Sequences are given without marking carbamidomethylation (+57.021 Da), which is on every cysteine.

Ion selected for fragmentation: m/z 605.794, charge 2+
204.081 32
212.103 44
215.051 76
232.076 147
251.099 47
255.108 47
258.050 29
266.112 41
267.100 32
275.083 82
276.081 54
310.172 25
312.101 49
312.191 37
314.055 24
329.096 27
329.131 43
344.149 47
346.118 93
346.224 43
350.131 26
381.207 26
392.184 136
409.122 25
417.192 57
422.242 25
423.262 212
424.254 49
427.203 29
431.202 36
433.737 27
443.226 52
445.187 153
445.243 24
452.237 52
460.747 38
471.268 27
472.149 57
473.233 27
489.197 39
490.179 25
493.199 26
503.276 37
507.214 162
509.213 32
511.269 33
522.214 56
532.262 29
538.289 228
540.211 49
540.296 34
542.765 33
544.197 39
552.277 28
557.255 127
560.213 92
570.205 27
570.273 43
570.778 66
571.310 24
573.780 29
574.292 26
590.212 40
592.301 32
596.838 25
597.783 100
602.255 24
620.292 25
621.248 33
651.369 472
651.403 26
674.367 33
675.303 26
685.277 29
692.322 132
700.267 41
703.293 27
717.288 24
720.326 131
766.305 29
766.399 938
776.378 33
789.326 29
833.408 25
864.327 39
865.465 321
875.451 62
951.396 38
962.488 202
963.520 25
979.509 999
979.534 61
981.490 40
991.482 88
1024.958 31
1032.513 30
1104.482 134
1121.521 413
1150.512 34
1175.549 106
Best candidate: ACNVDLDYLK
Certainty: 99%
Modifications: only the fixed ones
Matched intensity: 57%
Bond coverage: 8 of 9
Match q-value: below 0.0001
Observed mass: 1209.573 Da
Explained peaks:
- y3, 423.262
- y4, 538.289
- y5, 651.369
- y6, 766.399
- y7, 865.465
- y8, 979.509
- y9(2+), 570.273
- b2, 232.076
- b3, 346.118
- b4, 445.187
- b5, 560.213
- b8, 951.396
- y8-NH3, 962.488
- y9-H2O, 1121.521
- b3-NH3, 329.096
- a2, 204.081
- a4, 417.192
- int(CN), 275.083
- int(LDY), 392.184

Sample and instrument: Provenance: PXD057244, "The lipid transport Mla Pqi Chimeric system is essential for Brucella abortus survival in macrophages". Derived from Brucella abortus. Experimental condition: material: cell lysate; extract: Strep-tag affinity pull-down of MpcA (MagStrep XT beads). The proteins underwent trypsin digestion. The spectra were recorded on timsTOF Pro.